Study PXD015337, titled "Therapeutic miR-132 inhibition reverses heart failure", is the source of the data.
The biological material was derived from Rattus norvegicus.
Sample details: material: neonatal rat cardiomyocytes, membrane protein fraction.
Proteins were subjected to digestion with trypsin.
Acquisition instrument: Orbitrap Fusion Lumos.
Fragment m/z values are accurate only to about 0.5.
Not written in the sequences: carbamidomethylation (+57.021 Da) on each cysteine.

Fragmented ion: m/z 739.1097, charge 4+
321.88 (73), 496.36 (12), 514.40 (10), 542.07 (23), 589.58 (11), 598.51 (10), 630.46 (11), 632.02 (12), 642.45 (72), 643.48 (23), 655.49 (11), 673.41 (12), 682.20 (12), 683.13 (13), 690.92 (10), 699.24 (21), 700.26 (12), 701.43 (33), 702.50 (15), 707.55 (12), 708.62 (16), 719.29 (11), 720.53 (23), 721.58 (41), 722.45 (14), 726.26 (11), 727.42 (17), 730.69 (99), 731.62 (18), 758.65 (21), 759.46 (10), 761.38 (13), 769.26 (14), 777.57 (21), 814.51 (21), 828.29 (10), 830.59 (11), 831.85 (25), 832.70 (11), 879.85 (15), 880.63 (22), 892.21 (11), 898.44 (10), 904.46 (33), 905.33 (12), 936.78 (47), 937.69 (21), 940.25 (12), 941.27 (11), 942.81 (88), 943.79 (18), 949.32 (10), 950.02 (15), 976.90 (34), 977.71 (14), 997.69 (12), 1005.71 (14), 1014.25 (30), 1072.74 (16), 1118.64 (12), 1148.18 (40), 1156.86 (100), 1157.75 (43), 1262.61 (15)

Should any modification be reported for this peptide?
No reportable modification.

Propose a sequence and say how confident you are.
KDTQTVHSNALNEDTQDELGDPRLEK (prob. 99%)

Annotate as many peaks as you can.
mz,ion
1156.86,b21^2
942.81,y25^3
321.88,y5^2
642.45,y5
936.78,y16^2 or b25^3
904.46,y24^3
1014.25,b18^2
643.48,y5 isotope
542.07,b10^2
777.57,b14^2
758.65,y13^2
814.51,y7
1072.74,y19^2
879.85,y15^2
673.41,b6
655.49,b12^2 or b6-H2O
892.21,b16^2
598.51,b11^2
949.32,b17^2